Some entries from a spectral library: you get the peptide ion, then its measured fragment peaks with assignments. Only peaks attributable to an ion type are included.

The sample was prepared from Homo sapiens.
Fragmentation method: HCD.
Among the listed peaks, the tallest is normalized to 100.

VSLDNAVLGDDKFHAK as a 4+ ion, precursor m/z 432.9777
129.102 | 100% y1-H2O
130.086 | 37% y1-NH3
143.118 | 21% internal AV-CO
147.113 | 55% y1
159.113 | 31% a2
171.112 | 37% internal AV
185.165 | 52% internal VL-CO
187.108 | 33% b2
200.139 | 23% y2-H2O
201.123 | 33% y2-NH3
209.103 | 20% internal HA
213.159 | 19% internal VL
218.150 | 75% y2
229.119 | 15% internal LD
230.077 | 31% internal DN
282.180 | 18% b3-H2O
285.133 | 18% internal FH
285.157 | 20% internal NAV
286.137 | 30% internal LGD
301.115 | 40% internal DNA
316.150 | 15% internal SLD
343.162 | 17% internal LDN
355.209 | 36% y3
356.170 | 22% internal FHA
401.166 | 24% internal LGDD
415.220 | 16% b4
459.227 | 35% y8^2
502.278 | 56% y4
511.250 | 24% b5-H2O
512.235 | 35% b5-NH3
515.768 | 43% y9^2
516.269 | 44% y9^2 M+1
529.262 | 67% b5
582.287 | 48% b6-H2O
583.273 | 66% b6-NH3
600.299 | 82% b6
630.371 | 41% y5
745.400 | 30% y6
917.447 | 65% y8
1030.531 | 17% y9
Certainty: 0.99

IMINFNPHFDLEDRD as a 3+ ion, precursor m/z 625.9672
110.072 | 7% imm H
120.082 | 30% imm F
200.141 | 5% internal IN-CO
217.139 | 100% a2
228.135 | 21% internal IN
234.125 | 5% internal NF-CO
235.121 | 19% internal PH
245.134 | 36% b2
262.121 | 18% internal NF
290.148 | 11% y2
359.177 | 6% internal MIN
375.206 | 5% internal INF
376.163 | 3% internal NFN
405.176 | 6% y3
523.739 | 13% y8^2
572.261 | 24% y9^2
647.305 | 15% y5
702.817 | 12% y11^2
759.843 | 27% y12^2
762.334 | 12% y6
807.878 | 11% y13-NH3^2
808.381 | 13% y13-NH3^2 M+1
816.380 | 36% y13^2
881.903 | 7% y14^2
909.407 | 22% y7
1046.471 | 5% y8
1143.515 | 46% y9
1240.534 | 4% y10-NH3
1257.552 | 4% y10
Certainty: 0.99

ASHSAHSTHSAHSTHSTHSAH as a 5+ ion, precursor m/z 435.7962
110.071 | 100% imm H
131.081 | 6% a2
156.077 | 49% y1
159.077 | 5% b2
197.104 | 4% internal SH-CO
207.087 | 5% internal SH-H2O
209.105 | 3% y2-H2O
217.100 | 4% y4-H2O^2
225.098 | 18% internal SH
226.105 | 6% y4^2
227.112 | 5% y2
239.114 | 5% internal TH
278.124 | 6% b3-H2O
296.134 | 16% b3
308.135 | 4% internal HST-H2O
314.146 | 11% y3
326.147 | 5% internal HST
383.168 | 4% b4
388.675 | 4% y7^2
433.193 | 4% y4-H2O
451.205 | 7% y4
466.207 | 7% y13^3
482.714 | 5% y9^2
493.214 | 3% b10-H2O^2
552.251 | 4% y5
621.271 | 7% b18^3
630.275 | 4% y12^2
639.281 | 8% y6
Certainty: 0.99

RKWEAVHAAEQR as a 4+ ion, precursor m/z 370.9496
101.071 | 5% imm Q
102.055 | 7% imm E
110.071 | 100% imm H
112.087 | 7% imm R-NH3
115.087 | 11% internal AA-CO
143.080 | 4% internal AA
159.092 | 30% imm W
175.119 | 16% y1
201.087 | 6% internal EA
236.145 | 13% b3^2
268.179 | 6% b2-NH3
285.205 | 21% b2
286.152 | 11% y2-NH3
303.169 | 55% b7^3
308.172 | 7% internal AVH
326.847 | 6% b8^3
327.180 | 7% b5-H2O^2
336.185 | 11% b5^2
356.180 | 35% y6^2
366.448 | 8% precursor-H2O^4
366.697 | 10% precursor-NH3^4
366.945 | 9% precursor-NH3^4 M+1
385.720 | 24% b6^2
405.714 | 7% y7^2
414.210 | 6% y3-H2O
432.220 | 56% y3
441.232 | 18% y8^2
454.249 | 76% b7^2
485.248 | 4% y4-H2O
489.770 | 7% b8^2
496.749 | 14% y9-H2O^2
503.258 | 97% y4
505.754 | 17% y9^2
574.295 | 60% y5
671.362 | 10% b5
711.355 | 15% y6
742.438 | 8% a6
770.429 | 23% b6
Certainty: 0.99

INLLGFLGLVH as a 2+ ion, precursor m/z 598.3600
120.081 | 16% imm F
143.117 | 4% internal LG-CO
156.077 | 38% y1
171.113 | 3% internal LG
199.180 | 10% internal LL-CO
200.139 | 18% a2
211.107 | 12% b2-NH3
227.176 | 8% internal LL
228.134 | 100% b2
237.134 | 3% y2-H2O
255.145 | 22% y2
284.197 | 5% internal LLG
313.224 | 3% a3
318.181 | 5% internal LGF
323.208 | 3% b3-H2O
324.191 | 1% b3-NH3
341.218 | 43% b3
368.228 | 3% y3
375.201 | 6% internal GFLG
383.266 | 2% internal LGLV
425.249 | 15% y4
431.265 | 4% internal LLGF
538.334 | 8% y5
685.403 | 6% y6
742.424 | 39% y7
855.507 | 20% y8
968.592 | 11% y9
1082.631 | 3% y10
Certainty: 0.99

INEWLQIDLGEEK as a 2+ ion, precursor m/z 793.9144
129.104 | 7% y1-H2O
147.114 | 7% y1
159.093 | 20% imm W
200.141 | 8% a2
211.110 | 15% b2-NH3
216.099 | 6% internal NE-CO
226.084 | 9% internal NE-H2O
228.136 | 68% b2
242.152 | 9% internal LQ
244.095 | 30% internal NE
258.147 | 10% y2-H2O
272.179 | 6% internal WL-CO
276.158 | 17% y2
288.137 | 8% internal EW-CO
298.122 | 6% internal EW-H2O
300.175 | 6% internal WL
316.134 | 10% internal EW
329.184 | 5% a3
339.170 | 5% b3-H2O
340.153 | 17% b3-NH3
357.180 | 78% b3
387.191 | 7% y3-H2O
405.203 | 5% y3
428.232 | 7% internal WLQ
430.175 | 31% internal NEW
462.223 | 42% y4
470.265 | 9% internal LQID
515.266 | 14% a4
526.234 | 16% b4-NH3
543.261 | 30% b4
575.308 | 49% y5
639.315 | 7% b5-NH3
656.343 | 17% b5
672.320 | 4% y6-H2O
690.336 | 68% y6
767.373 | 6% b6-NH3
784.405 | 6% b6
785.396 | 10% precursor-NH3^2
803.421 | 62% y7
913.473 | 16% y8-H2O
914.456 | 46% y8-NH3
931.481 | 76% y8
1044.567 | 100% y9
1230.647 | 49% y10
1359.688 | 26% y11
1473.747 | 7% y12
Certainty: 0.99